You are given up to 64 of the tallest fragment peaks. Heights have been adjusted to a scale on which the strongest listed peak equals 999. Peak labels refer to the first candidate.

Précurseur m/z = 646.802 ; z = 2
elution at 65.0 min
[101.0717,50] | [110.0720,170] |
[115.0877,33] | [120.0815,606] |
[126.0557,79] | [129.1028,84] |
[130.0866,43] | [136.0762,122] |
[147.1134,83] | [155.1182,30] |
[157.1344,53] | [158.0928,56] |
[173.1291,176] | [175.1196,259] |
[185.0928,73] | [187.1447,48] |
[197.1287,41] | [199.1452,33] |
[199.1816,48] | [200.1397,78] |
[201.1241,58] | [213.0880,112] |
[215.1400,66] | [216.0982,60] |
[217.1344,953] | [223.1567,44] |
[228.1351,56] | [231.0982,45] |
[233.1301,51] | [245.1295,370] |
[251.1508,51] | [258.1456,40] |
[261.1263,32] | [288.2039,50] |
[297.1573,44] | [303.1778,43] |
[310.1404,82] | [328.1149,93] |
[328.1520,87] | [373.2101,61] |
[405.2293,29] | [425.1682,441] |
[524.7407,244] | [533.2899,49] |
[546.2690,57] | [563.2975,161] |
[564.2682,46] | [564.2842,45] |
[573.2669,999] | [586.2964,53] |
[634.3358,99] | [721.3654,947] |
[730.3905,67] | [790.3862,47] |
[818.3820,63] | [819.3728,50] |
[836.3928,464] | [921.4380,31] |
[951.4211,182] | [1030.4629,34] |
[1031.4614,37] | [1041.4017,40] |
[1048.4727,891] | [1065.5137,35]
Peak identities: 573.2669 y11++; 217.1344 a2; 721.3654 y7; 1048.4727 y10; 120.0815 imm. F; 836.3928 y8; 425.1682 int(PPDN[Deamidated]); 245.1295 b2; 175.1196 y1; 524.7407 y10++; 951.4211 y9; 563.2975 y5; 136.0762 imm. Y; 213.0880 int(PD); 634.3358 y6; 328.1149 int(PDN[Deamidated]); 310.1404 int(PPD); 185.0928 int(PD-CO); 818.3820 y8-H2O; 546.2690 y5-NH3; 158.0928 y1-NH3; 233.1301 int(PY-CO); 819.3728 y8-NH3; 303.1778 y3; 1031.4614 y10-H2O M+1; 1030.4629 y10-H2O; 261.1263 int(PY)
Assignment: FPPDN[Deamidated]SAPYGAR
Est. probability: 99%
Close rivals: none
Modifications: deamidation on N5; Formula: C58H81N15O19; Bonds covered: 9 of 11; Protein match: Fructose-1,6-bisphosphatase 1 (FBP1, P09467); Organism: Homo sapiens; Precursor neutral mass: 1291.589 Da; Residues the ladder does not order: P8-Y9, G10-A11

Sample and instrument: Organism: Homo sapiens. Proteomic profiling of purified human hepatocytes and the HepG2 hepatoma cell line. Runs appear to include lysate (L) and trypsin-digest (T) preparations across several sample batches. Enzyme: trypsin. Fragmentation used: HCD.